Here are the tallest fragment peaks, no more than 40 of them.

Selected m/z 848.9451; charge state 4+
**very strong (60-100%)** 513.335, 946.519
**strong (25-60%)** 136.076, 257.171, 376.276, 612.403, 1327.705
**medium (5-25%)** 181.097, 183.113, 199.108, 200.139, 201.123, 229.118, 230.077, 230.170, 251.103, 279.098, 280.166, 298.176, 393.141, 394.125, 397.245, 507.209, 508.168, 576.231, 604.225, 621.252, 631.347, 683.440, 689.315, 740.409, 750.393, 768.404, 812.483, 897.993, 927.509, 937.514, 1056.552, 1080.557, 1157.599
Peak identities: y(1) at 376.276 | y(2) at 513.335 | y(2)^2+ at 257.171 | y(3) at 612.403 | y(4) at 683.440 | y(5) at 812.483 | y(6) at 927.509 | y(7) at 1056.552 | y(8) at 1157.599 | y(10) at 1327.705 | y(15)^2+ at 897.993 | y(16)^2+ at 946.519 | y(16)^3+ at 631.347 | b(2) at 229.118 | b(4) at 507.209 | b(5) at 621.252 | y(16)-H2O^2+ at 937.514 | b(5)-NH3 at 604.225 | a(2) at 201.123 | PT-H2O internal at 181.097 | PT internal at 199.108 | DN internal at 230.077 | DY-CO internal at 251.103 | DY internal at 279.098 | PTV-H2O internal at 280.166 | PTV internal at 298.176 | YDN internal at 393.141 | DYD internal at 394.125 | PTVV internal at 397.245 | DYDN internal at 508.168 | Y immonium at 136.076 | whole tag at 230.170
Best candidate: LDYDNIPTVVFSHPPIGTVGLTEDEAVHK(tmt)
Reliability: 99%
Could also be: nothing close
Modified residues: a TMT 6/10/11-plex tag on K29
Molecular formula: C151[13C]4H239N36[15N]O48
Calculated monoisotopic mass: 3391.7503 Da
Intensity explained: 88%
Bond coverage: 14 of 28
Protein: Glutathione reductase, mitochondrial (Gsr, P47791)
Location: 384-412
Taxon: Mus musculus
Neutral mass: 3391.751 Da

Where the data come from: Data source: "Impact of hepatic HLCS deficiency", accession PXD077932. The sample was prepared from Mus musculus. Conditions of this sample: run type: fraction series; material: liver; genotype: Hlcs floxed; time: 24 h fasted; tmt mix: eGFP-injected control and iCre-injected Hlcs liver knockout; fraction: 13. Digestion was done with trypsin. For these measurements the instrument was Orbitrap Fusion Lumos and fragmentation was done by HCD.